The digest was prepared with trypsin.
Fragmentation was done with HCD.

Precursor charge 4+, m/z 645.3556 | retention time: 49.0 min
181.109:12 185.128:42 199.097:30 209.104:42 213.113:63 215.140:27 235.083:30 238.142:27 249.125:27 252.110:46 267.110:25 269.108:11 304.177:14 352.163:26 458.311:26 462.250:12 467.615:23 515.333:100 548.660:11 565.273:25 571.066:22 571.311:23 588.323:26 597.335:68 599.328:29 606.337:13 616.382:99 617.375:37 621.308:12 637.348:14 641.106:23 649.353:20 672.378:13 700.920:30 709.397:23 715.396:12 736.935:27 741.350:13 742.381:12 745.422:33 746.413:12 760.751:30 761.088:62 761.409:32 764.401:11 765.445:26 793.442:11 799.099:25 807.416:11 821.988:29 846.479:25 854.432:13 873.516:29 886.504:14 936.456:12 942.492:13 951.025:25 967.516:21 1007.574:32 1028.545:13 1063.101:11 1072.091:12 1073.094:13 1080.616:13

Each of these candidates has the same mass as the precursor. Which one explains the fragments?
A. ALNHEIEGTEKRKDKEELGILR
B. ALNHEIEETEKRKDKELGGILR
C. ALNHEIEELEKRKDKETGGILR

C, i.e. ALNHEIEELEKRKDKETGGILR.

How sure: 0.99
Peak annotations: 458.311 [y4] | 515.333 [y5] | 616.382 [y6] | 745.422 [y7] | 873.516 [y8] | 700.920 [y12(2+)] | 467.615 [y12(3+)] | 765.445 [y13(2+)] | 821.988 [y14(2+)] | 886.504 [y15(2+)] | 951.025 [y16(2+)] | 1007.574 [y17(2+)] | 1072.091 [y18(2+)] | 760.751 [y19(3+)] | 599.328 [y20(4+)] | 185.128 [b2] | 565.273 [b5] | 807.416 [b7] | 936.456 [b8] | 764.401 [b20(3+)] | 1063.101 [y18-H2O(2+)] | 641.106 [parent-NH3(4+)] | 761.088 [y19(3+) 13C]